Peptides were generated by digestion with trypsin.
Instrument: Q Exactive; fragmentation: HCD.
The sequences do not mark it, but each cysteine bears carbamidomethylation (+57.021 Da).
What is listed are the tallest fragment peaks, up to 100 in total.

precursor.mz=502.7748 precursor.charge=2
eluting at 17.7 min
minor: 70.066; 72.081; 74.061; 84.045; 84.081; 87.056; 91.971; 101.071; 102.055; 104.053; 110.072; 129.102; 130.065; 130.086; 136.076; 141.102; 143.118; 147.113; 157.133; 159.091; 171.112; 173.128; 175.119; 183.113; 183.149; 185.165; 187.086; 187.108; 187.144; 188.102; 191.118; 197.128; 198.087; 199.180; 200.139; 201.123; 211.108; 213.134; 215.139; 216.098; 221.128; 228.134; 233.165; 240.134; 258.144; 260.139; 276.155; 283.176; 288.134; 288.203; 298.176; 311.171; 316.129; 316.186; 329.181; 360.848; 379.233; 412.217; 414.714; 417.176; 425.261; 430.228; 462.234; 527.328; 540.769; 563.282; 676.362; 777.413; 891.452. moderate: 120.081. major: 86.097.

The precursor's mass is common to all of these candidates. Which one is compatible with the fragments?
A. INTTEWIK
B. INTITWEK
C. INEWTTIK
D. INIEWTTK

Option: B; peptide: INTITWEK. Matching b and y ions: 7 for A, 9 for B, 4 for C and 4 for D.

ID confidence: firm, 99%
Interpreted peaks: 74.061 = immonium T, 84.045 = immonium E-H2O, 84.081 = immonium K-NH3, 86.097 = immonium L/I, 87.056 = immonium N, 102.055 = immonium E, 129.102 = y1-H2O, 130.086 = y1-NH3, 147.113 = y1, 159.091 = immonium W, 187.144 = internal-TI-CO, 188.102 = internal-NT-CO, 197.128 = internal-TI-H2O, 198.087 = internal-NT-H2O, 200.139 = a2, 211.108 = b2-NH3, 215.139 = internal-TI, 216.098 = internal-NT, 228.134 = b2, 258.144 = y2-H2O, 260.139 = internal-TW-CO, 276.155 = y2, 288.134 = internal-TW, 298.176 = internal-TIT-H2O, 311.171 = b3-H2O, 316.129 = internal-WE, 316.186 = internal-TIT, 329.181 = b3, 417.176 = internal-TWE, 430.228 = internal-NTIT, 462.234 = y3, 563.282 = y4, 676.362 = y5, 777.413 = y6, 891.452 = y7